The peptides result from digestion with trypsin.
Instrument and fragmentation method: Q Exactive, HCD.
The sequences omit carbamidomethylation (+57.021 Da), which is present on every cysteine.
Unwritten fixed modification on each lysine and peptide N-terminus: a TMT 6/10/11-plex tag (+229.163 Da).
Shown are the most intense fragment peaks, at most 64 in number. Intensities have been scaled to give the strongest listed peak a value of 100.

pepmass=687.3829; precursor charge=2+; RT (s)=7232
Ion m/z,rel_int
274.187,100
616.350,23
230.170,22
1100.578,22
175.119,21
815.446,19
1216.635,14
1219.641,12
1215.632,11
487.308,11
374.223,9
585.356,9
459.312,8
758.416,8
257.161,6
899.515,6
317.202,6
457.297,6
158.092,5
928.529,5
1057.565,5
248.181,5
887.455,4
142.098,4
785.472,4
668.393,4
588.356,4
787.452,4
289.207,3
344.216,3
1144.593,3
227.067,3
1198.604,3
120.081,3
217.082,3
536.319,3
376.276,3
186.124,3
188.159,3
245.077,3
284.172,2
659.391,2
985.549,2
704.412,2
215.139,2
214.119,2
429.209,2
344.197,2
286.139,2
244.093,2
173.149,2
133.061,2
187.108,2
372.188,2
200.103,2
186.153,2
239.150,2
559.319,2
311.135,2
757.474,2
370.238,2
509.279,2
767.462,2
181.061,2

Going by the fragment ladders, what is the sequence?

The precursor at m/z 687.3829, charge 2+, has a neutral mass of 1372.751 Da.

y series | from C-terminus | start H2O + H+ (19.018):
y1 175.119: +156.101 = R
y2 274.187: +99.068 = V
y? 559.319: +285.132 = a gap, perhaps E + R, or V + W
y? 758.416: +199.097 = a gap, perhaps A + Q
y? 887.455: +129.039 = E
y? 1057.565: +170.110 = a gap, perhaps A + V, or G + L/I
Last y ion to MH+: 316.19 = S with the terminal +229.16

b ions in order from the N-terminus, measured from a proton (1.007):
b1 317.202: +316.195 = S with the terminal +229.16
b2 374.223: +57.021 = G
b3 487.308: +113.085 = L/I
b4 616.350: +129.042 = E
b6 815.446: +199.096 = a gap, perhaps A + Q
b7 928.529: +113.083 = L/I
b8 985.549: +57.020 = G
b9 1100.578: +115.029 = D
Step from the last b ion to MH+ less water: 255.17 = a gap, perhaps R + V

So far the sequence reads SGLE(199.096 Da)LGDVR, with masses in place of the unread parts. L stands for leucine or isoleucine, which have the same mass.

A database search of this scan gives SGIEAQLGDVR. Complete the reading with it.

199.096: AQ, 199.096 by calculation
Its calculated mass is 1372.751 Da, and the precursor gives 1372.751.

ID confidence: almost certain
What each peak is:
y1-NH3	158.092
y1	175.119
int(AQ)	200.103
cleaved tag	230.170
y2-NH3	257.161
y2	274.187
int(LGD)	286.139
a1	289.207
b1	317.202
y3-NH3	372.188
b2	374.223
y4-NH3	429.209
a3	459.312
b3	487.308
y5	559.319
a4	588.356
b4	616.350
y7	758.416
a6	787.452
b6	815.446
y8	887.455
b7	928.529
b8	985.549
y10	1057.565
b9	1100.578